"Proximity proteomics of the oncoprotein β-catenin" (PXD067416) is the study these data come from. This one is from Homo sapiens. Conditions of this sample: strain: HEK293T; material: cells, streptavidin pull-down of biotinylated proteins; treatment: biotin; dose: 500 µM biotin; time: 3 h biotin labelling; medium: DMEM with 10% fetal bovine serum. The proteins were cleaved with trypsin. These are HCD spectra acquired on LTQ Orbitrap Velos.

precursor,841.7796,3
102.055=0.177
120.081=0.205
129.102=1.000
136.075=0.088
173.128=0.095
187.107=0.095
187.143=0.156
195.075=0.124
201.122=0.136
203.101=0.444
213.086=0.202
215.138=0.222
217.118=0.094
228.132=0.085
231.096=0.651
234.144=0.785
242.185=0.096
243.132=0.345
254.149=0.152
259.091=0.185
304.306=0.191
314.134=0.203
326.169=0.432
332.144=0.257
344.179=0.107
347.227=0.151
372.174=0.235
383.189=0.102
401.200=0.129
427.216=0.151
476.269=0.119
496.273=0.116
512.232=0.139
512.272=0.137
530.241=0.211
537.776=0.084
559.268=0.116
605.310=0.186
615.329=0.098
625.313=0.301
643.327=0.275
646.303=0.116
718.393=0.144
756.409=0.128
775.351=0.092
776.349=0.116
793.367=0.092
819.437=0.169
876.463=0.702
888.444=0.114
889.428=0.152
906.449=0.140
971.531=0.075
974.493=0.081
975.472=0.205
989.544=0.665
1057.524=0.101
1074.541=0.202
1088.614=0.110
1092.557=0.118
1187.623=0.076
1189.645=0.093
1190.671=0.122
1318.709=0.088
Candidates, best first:
1. TETLNSFISVLETVIGTIEEIKS [99%]
Calculated monoisotopic mass: 2522.3367 Da | Mass error: -7.8 ppm | Matched intensity: 73% | Bonds covered: 17 of 22 | Protein's organism: Homo sapiens | Neutral mass: 2522.317 Da | Order taken from the database: T1-E2, L4-N5, S9-V10, E12-T13, K22-S23
Peak annotations:
102.055,imm E
120.081,imm F
173.128,internal-IS-CO
187.107,internal-SV
187.143,internal-TL-CO
201.122,internal-IS
203.101,a(2)
213.086,b(2)-H2O
215.138,internal-TL
217.118,y(2)-NH3
228.132,internal-LN
231.096,b(2)
234.144,y(2)
242.185,internal-IK
243.132,internal-LE
259.091,internal-EE
314.134,b(3)-H2O
326.169,internal-ETL-H2O
332.144,b(3)
344.179,internal-ETL
347.227,y(3)
372.174,internal-IEE
401.200,internal-GTIE
427.216,b(4)-H2O
476.269,y(4)
559.268,b(5)
605.310,y(5)
646.303,b(6)
718.393,y(6)
775.351,b(7)-H2O
776.349,b(7)-NH3
793.367,b(7)
819.437,y(7)
876.463,y(8)
888.444,b(8)-H2O
889.428,b(8)-NH3
906.449,b(8)
971.531,y(9)-H2O
975.472,b(9)-H2O
989.544,y(9)
1074.541,b(10)-H2O
1088.614,y(10)
1092.557,b(10)
1187.623,b(11)-H2O
1318.709,y(12)